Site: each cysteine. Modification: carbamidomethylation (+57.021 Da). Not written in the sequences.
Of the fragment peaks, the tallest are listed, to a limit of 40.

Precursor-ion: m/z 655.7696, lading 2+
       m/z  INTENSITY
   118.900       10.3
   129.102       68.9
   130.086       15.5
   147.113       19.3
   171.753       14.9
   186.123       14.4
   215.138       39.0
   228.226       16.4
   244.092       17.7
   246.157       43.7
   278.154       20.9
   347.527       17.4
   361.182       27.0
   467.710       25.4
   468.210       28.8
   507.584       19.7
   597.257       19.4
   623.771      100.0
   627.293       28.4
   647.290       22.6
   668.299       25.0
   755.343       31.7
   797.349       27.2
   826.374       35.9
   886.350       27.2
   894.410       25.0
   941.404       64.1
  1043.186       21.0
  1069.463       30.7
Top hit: SSSDHEATAM[+15.9949]MK
ID confidence: moderate, 80%
Runners-up: SSSDHEATAMM[+15.9949]K - very low, 15%
Taxon: Homo sapiens
Measured neutral mass: 1309.525 Da
Assignments (first sequence): 147.113 = y1, 278.154 = y2, 668.299 = y6, 797.349 = y7, 467.710 = y8²⁺, 886.350 = b9, 129.102 = y1-H2O, 130.086 = y1-NH3, 244.092 = b3-H2O, 623.771 = precursor-CH4SO²⁺, 468.210 = y8²⁺+i

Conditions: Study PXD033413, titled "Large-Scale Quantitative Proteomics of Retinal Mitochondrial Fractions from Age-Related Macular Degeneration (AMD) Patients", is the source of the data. Sample species: Homo sapiens. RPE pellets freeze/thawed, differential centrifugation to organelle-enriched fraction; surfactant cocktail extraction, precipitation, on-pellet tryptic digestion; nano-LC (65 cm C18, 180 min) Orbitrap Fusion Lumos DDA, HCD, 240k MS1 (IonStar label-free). Sample details: material: retinal pigment epithelium, organelle-enriched fraction; clinical group: early AMD (Minnesota Grading System stage 2). Enzyme: trypsin. MS used: Orbitrap Fusion Lumos.